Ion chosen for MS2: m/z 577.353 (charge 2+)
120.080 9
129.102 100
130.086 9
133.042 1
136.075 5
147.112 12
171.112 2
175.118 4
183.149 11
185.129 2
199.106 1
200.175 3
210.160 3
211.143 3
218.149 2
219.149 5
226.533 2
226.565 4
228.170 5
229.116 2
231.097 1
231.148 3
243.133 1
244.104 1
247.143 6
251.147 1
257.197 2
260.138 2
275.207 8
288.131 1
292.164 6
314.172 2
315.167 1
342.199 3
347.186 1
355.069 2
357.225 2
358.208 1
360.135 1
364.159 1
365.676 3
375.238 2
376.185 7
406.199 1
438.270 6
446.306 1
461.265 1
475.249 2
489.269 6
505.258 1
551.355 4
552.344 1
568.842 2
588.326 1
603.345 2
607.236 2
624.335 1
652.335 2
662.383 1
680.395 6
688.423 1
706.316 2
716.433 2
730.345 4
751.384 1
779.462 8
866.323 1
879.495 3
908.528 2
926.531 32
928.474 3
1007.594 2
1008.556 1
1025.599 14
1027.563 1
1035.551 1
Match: KVFVELYKK, probability 99%
Modifications: none
Chemical formula: C57H92N12O13
Explained intensity: 72%
Taxon: Fervidobacterium pennivorans
Observed mass: 1152.691 Da
Order not fixed by the main ion series: none
Identified fragments:
- imm(F), 120.080
- y1-H2O+, 129.102
- y1-NH3+, 130.086
- imm(Y), 136.075
- y1+, 147.112
- a2+, 200.175
- b2-H2O+, 210.160
- b2-NH3+, 211.143
- b2+, 228.170
- y2-H2O+, 257.197
- y2+, 275.207
- internal-VEL, 342.199
- b3-H2O+, 357.225
- b3-NH3+, 358.208
- b3+, 375.238
- internal-FVE, 376.185
- internal-ELY, 406.199
- y3+, 438.270
- internal-FVEL, 489.269
- y4+, 551.355
- p-NH3++, 568.842
- b5+, 603.345
- y5-H2O+, 662.383
- y5+, 680.395
- b6+, 716.433
- y6+, 779.462
- b7+, 879.495
- y7-H2O+, 908.528
- y7+, 926.531
- b8+, 1007.594
- y8+, 1025.599

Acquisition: Sample origin: Fervidobacterium pennivorans DSM 9078. Experimental condition: strain: DSM 9078; genome: CP003260. Enzyme: trypsin. Tandem mass spectra were obtained on Orbitrap Exploris 480.